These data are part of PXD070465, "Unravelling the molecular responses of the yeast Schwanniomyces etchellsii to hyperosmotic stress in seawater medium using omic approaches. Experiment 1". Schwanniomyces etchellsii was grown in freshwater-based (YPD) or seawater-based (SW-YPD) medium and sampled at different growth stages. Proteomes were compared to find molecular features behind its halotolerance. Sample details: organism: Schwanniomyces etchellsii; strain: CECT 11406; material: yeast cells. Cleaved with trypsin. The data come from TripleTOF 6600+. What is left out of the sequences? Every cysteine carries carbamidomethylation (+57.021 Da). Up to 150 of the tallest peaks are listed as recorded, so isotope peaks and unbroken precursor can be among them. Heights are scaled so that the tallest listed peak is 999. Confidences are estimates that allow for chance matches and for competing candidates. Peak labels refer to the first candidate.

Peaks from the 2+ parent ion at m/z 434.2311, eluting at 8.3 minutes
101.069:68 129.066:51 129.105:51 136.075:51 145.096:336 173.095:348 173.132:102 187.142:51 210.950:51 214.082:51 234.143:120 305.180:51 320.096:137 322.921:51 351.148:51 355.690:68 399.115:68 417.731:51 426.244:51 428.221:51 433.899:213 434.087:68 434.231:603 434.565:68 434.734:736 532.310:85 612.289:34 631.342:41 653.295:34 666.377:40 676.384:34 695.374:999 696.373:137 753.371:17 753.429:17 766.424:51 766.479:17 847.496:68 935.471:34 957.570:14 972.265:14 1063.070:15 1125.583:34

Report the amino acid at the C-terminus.
It is lysine (K).

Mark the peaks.
234.143 y2
305.180 y3
532.310 y5
695.374 y6
766.424 y7
173.095 b2
145.096 a2
434.231 precursor++
136.075 Y immonium
696.373 y6 iso1

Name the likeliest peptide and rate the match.
TAYNLASK
Est. probability: 0.99

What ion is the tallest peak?
m/z 695.374, ion y6, the last 6 residues (YNLASK), charge 1+.

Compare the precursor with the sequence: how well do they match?
The mass error is -2.5 ppm, as the calculated m/z is 434.2322.

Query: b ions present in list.
b2.

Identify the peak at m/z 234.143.
The ion at m/z 234.143 is y2, corresponding to the last 2 residues (SK), charge 1+.